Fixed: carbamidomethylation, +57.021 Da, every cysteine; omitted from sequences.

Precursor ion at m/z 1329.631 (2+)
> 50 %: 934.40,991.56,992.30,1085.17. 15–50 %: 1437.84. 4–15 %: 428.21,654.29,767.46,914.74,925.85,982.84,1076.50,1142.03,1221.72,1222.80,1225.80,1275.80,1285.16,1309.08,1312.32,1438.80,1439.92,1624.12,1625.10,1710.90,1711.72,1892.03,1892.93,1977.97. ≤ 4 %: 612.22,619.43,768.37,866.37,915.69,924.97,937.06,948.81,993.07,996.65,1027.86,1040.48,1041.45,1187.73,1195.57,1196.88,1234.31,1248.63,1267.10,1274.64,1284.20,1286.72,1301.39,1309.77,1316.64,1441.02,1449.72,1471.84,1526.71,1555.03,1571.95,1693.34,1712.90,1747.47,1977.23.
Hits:
- YIVDADDRSGEYSCIFLPEPVGR (99%)
Modifications: only the fixed ones
Elemental formula: C117H176N30O39S
Bond coverage: 11 of 22
Organism: Mus musculus
Ions assigned:
y4: 428.21
y6: 654.29
y7: 767.46
y7 13C: 768.37
y8: 914.74
y8 13C: 915.69
y16^2: 934.40
y17^2: 991.56
y9: 1027.86
y10: 1187.73
b11: 1221.72
b11 13C: 1222.80
y11: 1274.64
y12: 1437.84
y12 13C: 1438.80
b13: 1471.84
y15: 1710.90
y15 13C: 1711.72
b16: 1892.03
b16 13C: 1892.93

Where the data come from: The sample was prepared from Mus musculus. Conditions of this sample: strain: 4T1; material: extracellular vesicles; treatment: vehicle (cremophor); time: 72 h; medium: EV-depleted medium with 5% FBS. Run on LTQ Orbitrap Elite. The fragment scans are low resolution (about ±0.5 m/z).